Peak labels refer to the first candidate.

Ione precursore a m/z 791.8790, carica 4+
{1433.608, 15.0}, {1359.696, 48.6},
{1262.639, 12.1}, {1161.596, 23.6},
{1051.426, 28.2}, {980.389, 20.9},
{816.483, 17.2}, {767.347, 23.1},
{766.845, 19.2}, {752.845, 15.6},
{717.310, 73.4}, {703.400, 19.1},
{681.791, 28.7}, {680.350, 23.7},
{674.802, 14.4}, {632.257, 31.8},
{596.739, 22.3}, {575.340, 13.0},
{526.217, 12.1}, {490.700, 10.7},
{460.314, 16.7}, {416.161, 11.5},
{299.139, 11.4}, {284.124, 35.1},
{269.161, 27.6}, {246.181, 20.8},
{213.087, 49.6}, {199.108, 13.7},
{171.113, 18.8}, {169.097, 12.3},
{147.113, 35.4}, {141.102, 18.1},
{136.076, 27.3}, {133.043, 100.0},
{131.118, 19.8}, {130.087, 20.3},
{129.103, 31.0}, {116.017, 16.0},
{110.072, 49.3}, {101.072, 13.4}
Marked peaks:
133.043	immonium C(cam)
717.310	b15 2+
213.087	internal PD
110.072	immonium H
1359.696	y12
147.113	y1
284.124	b3
632.257	b13 2+
129.103	y1-H2O
1051.426	b11
680.350	y12 2+
1161.596	y10
767.347	b16 2+ isotope
246.181	y2
130.087	y1-NH3
766.845	b16 2+
703.400	y6
171.113	internal LG
141.102	a2
816.483	y7
460.314	y4
1433.608	b15
199.108	internal PT
101.072	immonium Q
575.340	y5
169.097	b2
1262.639	y11
526.217	b11 2+
416.161	internal C[Carbamidomethyl]PTG
Best match: APDAGGC[Carbamidomethyl]VHADPDLGVLC[Carbamidomethyl]PTGC[Carbamidomethyl]QLQDTLVK (0.95)
Mods: carbamidomethylation on C7, carbamidomethylation on C18 and carbamidomethylation on C22; Mass error: +4.2 ppm; Intensity explained: 79%; Bonds covered: 15 of 29; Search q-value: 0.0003; Protein: Fibrinogen beta chain (FGB, F6PH38); Taxon: Equus caballus; Neutral mass: 3163.487 Da; Residues the ladder does not order: A1-P2, A4-D11, P12-D13, L14-G15, L17-C18, G21-Q23, T27-L28

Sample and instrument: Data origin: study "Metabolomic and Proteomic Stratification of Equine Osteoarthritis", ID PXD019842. The biological material was derived from Equus caballus. Digest: trypsin. MS used: Q Exactive.